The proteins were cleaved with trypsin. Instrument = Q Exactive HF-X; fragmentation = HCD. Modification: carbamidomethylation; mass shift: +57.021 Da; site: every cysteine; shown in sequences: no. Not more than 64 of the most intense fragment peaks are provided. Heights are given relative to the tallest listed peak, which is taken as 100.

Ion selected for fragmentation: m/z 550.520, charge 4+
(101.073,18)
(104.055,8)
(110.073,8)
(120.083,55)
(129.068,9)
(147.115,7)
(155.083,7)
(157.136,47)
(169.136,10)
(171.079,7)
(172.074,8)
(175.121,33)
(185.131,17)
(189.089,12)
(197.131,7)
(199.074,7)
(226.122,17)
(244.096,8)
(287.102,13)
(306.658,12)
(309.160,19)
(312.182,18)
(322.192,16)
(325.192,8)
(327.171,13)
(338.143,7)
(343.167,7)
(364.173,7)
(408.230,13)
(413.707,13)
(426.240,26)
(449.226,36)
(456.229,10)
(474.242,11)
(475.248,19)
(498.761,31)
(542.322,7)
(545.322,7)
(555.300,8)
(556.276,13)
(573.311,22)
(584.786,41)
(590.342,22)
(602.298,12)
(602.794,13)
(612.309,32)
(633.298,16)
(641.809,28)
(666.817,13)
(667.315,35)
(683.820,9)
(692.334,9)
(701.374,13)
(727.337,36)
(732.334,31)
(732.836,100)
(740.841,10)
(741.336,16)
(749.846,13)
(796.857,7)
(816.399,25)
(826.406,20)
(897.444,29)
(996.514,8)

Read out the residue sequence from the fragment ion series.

For precursor m/z 550.520 and charge 4+: neutral mass 2198.051 Da.

For the y series, read from the C-terminus and start from water plus a proton (19.018):
y1 175.121: +156.103 = R
y2 312.182: +137.061 = H
y3 475.248: +163.066 = Y
y4 612.309: +137.061 = H
y5 727.337: +115.028 = D
y6 826.406: +99.069 = V
y7 897.444: +71.038 = A
y8 996.514: +99.070 = V
Taking the last y ion from MH+ leaves 1202.54 = residues left unassigned

With a proton (1.007) as the starting point, the b ladder from the N-terminus reads:
b2 197.131: +196.124 = a gap (could be P + V, in either order)
b ion 325.192: +128.061 = a gap (could be Q, or A + G, in either order)
b ion 426.240: +101.048 = T
b ion 573.311: +147.071 = F
b ion 701.374: +128.063 = Q
b ion 816.399: +115.025 = D

b 816.399 plus y 996.514 differs from the neutral mass plus two protons by 387.15 = residues left unassigned

These singly charged ions give only part of the sequence: <gap 196.124><gap 128.061>TFQD<gap 387.15>VAVDHYHR.

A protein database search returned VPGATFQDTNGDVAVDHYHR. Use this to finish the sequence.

Gap 196.124 -> VP (196.121)
Gap 128.061 -> GA (128.059)
Gap 387.15 -> TNGD (387.139)
The whole peptide comes to 2198.014 Da, against 2198.051 measured.

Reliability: 98%
Marked peaks:
| m/z | ion |
|---|---|
| 101.07 | imm(Q) |
| 110.07 | imm(H) |
| 120.08 | imm(F) |
| 129.07 | GA internal |
| 155.08 | PG internal |
| 169.14 | a2 |
| 172.07 | NG internal |
| 175.12 | y1 |
| 197.13 | b2 |
| 226.12 | PGA internal |
| 244.10 | QD internal |
| 287.10 | NGD internal |
| 306.66 | y4^2 |
| 312.18 | y2 |
| 325.19 | b4 |
| 327.17 | PGAT internal |
| 343.17 | GDVA internal |
| 364.17 | y5^2 |
| 408.23 | b5-H2O |
| 413.71 | y6^2 |
| 426.24 | b5 |
| 449.23 | y7^2 |
| 474.24 | PGATF internal |
| 475.25 | y3 |
| 498.76 | y8^2 |
| 555.30 | b6-H2O |
| 556.28 | y9^2 |
| 573.31 | b6 |
| 584.79 | y10^2 |
| 602.30 | PGATFQ internal |
| 612.31 | y4 |
| 633.30 | y11-NH3^2 |
| 641.81 | y11^2 |
| 683.82 | y12-NH3^2 |
| 692.33 | y12^2 |
| 701.37 | b7 |
| 727.34 | y5 |
| 740.84 | y13-H2O^2 |
| 741.34 | y13-NH3^2 |
| 749.85 | y13^2 |
| 816.40 | b8 |
| 826.41 | y6 |
| 897.44 | y7 |
| 996.51 | y8 |